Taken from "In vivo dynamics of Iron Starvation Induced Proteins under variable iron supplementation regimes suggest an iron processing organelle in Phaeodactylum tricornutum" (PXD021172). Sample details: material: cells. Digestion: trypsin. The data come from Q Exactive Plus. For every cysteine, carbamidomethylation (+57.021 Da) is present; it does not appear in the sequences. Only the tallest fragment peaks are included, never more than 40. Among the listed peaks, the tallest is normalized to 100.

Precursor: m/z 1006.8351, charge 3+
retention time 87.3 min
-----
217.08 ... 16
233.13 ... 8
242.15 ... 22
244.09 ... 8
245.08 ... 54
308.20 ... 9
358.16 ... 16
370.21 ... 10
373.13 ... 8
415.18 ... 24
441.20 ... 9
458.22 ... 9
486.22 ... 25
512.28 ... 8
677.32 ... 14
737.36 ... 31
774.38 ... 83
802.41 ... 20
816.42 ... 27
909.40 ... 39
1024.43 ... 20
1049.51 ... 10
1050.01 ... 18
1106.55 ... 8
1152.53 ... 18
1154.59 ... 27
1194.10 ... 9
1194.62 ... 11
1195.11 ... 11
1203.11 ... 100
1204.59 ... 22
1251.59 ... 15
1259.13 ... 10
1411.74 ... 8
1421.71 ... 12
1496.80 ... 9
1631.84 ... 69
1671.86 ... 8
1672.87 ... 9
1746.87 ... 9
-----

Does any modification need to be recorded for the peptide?
Modifications to report: none.

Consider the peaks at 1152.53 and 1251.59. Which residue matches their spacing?
The step is 99.06; valine (V) has residue mass 99.07 and matches it.

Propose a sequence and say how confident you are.
- DELGAQPPLGFFDPLGLVKDGDQATFDR, near certain

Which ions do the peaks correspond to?
217.08 a2, 242.15 LGA internal, 244.09 DQ internal, 245.08 b2, 308.20 PPL internal, 358.16 b3, 370.21 LGAQ internal, 415.18 b4, 458.22 a5, 486.22 b5, 512.28 PPLGF internal, 677.32 PLGFFD internal, 737.36 y6, 816.42 y15++, 909.40 y8, 1024.43 y9, 1049.51 y19++, 1050.01 y19++ isotope, 1152.53 y10, 1154.59 y21++, 1194.10 y22-H2O++, 1203.11 y22++, 1251.59 y11, 1421.71 y13, 1631.84 y15, 1746.87 y16